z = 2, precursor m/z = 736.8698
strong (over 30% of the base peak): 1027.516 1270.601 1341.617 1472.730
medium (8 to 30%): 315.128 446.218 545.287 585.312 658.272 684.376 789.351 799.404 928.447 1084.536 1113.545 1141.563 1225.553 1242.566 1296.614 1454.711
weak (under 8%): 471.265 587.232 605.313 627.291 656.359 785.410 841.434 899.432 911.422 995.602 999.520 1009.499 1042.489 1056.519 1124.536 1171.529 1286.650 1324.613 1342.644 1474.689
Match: WGKVNVDEVGGEAL (prob. 99%)
Molecular formula: C65H101N17O22; Calculated monoisotopic mass: 1471.7307 Da; Error: -3.8 ppm; Intensity explained: 75%; Cleavages seen: 11 of 13; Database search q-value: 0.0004; Protein's organism: Homo sapiens; Neutral mass: 1471.725 Da; Residues the ladder does not order: G2-V4
Assigned peaks:
446.218: y5
545.287: y6
789.351: y8
1286.650: y13
471.265: b4
585.312: b5
684.376: b6
799.404: b7
928.447: b8
1027.516: b9
1084.536: b10
1141.563: b11
1270.601: b12
1341.617: b13
911.422: b8-NH3
1009.499: b9-H2O
1124.536: b11-NH3
627.291: b12-NH3²⁺
1324.613: b13-NH3
999.520: a9
1472.730: precursor
315.128: GGEA internal

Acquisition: The sample was prepared from Homo sapiens. The sample: material: pleural effusion cells; clinical group: epithelioid malignant pleural mesothelioma; extract: HLA class I peptides (W6/32 immunoprecipitation). The analysis was done without digesting the sample with a protease. The data come from Bruker Daltonics timsTOF series.